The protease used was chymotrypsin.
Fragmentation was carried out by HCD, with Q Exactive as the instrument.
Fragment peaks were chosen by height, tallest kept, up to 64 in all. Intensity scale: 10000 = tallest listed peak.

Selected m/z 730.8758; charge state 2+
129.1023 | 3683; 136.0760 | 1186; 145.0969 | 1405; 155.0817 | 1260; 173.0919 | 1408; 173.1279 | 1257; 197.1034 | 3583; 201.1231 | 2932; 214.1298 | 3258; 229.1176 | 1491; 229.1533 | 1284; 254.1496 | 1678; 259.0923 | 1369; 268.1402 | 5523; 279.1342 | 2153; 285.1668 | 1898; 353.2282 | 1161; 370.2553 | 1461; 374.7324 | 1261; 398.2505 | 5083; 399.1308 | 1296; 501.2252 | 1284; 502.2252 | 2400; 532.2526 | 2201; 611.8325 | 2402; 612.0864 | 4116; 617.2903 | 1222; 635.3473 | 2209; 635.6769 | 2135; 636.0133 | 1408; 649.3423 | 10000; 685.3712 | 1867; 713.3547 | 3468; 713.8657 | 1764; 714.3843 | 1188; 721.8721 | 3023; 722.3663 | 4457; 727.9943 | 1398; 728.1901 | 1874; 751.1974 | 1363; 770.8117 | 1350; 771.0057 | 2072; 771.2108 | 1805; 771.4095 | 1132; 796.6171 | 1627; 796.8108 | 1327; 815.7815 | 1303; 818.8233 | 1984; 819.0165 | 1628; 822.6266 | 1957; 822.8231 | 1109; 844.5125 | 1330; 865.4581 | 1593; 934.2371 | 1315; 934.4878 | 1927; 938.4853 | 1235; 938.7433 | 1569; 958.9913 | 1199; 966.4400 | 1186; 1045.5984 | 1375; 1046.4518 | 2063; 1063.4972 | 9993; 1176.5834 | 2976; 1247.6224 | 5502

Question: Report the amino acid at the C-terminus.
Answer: Tyrosine, Y.

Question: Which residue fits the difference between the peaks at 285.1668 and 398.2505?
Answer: Gap of 113.0837 observed, consistent with residue mass 113.0841 for leucine or isoleucine (L/I).

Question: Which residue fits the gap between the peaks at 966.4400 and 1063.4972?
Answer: The spacing of 97.0572 matches proline (P), whose residue mass is 97.0528.

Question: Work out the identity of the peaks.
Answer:
136.0760: Imm-Y
173.1279: LS-28 internal
197.1034: b2-17
201.1231: LS internal
214.1298: b2
268.1402: b3-17
285.1668: b3
370.2553: a4
374.7324: b7(2+)
398.2505: b4
399.1308: y3
532.2526: y9(2+)
611.8325: b11(2+)
721.8721: prec-18(2+)
722.3663: prec-17(2+)
844.5125: b8-17
966.4400: y8
1045.5984: b10-17
1063.4972: y9
1176.5834: y10
1247.6224: y11

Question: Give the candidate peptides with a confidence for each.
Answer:
#1 GRALPPRLSNC(cam)GY - very strong, 99%